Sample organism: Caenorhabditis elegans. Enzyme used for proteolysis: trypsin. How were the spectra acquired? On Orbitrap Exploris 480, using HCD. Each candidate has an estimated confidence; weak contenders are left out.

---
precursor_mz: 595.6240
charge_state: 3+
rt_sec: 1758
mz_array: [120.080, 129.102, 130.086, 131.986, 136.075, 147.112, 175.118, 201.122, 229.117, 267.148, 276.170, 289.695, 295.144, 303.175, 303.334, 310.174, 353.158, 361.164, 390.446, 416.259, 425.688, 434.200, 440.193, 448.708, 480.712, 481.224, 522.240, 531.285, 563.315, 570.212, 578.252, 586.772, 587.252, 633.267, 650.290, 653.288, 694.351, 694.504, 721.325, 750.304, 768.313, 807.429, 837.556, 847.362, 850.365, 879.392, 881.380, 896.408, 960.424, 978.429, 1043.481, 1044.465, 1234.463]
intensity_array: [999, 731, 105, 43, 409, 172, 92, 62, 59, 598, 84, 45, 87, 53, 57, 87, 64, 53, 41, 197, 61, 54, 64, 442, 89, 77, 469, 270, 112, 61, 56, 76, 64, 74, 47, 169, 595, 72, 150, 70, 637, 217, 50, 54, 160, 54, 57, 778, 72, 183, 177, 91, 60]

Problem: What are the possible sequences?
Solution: QSHPEAAEQIYDLQR
P(correct): 0.99

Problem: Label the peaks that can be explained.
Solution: y1 at 175.118 | y2 at 303.175 | y3 at 416.259 | y4 at 531.285 | y5 at 694.351 | y6 at 807.429 | b3 at 353.158 | b6 at 650.290 | b7 at 721.325 | b7^2 at 361.164 | b8 at 850.365 | b8^2 at 425.688 | b9 at 978.429 | b6-NH3 at 633.267 | b9-H2O at 960.424 | b9-H2O^2 at 480.712 | immonium Y at 136.075

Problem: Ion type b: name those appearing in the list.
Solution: b3, b6, b7, b8 and b9.

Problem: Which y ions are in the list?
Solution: y1, y2, y3, y4, y5 and y6.